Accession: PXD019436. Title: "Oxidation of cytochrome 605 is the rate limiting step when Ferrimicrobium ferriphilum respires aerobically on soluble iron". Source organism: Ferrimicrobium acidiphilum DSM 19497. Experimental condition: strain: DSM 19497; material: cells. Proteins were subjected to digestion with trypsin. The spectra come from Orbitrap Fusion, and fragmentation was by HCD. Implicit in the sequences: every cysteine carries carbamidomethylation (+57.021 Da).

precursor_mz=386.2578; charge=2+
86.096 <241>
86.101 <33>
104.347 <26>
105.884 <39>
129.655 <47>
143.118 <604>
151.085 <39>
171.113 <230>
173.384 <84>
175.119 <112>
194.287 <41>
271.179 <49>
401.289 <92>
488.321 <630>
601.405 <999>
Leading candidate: AVISLLR
Estimated probability: 98%
Also possible: none
Formula: C35H66N10O9
Calculated monoisotopic mass: 770.5014 Da
Share of listed intensity explained: 91%
Source protein: Deoxyguanosinetriphosphate triphosphohydrolase (dgt, A0A0D8FSV6)
Protein positions: 304-310
Measured neutral mass: 770.501 Da
Order not shown by the fragments: A1-V2
Fragment annotation: y1 175.119 | y3 401.289 | y4 488.321 | y5 601.405 | b2 171.113 | y2-NH3 271.179 | a2 143.118 | imm(L/I) 86.096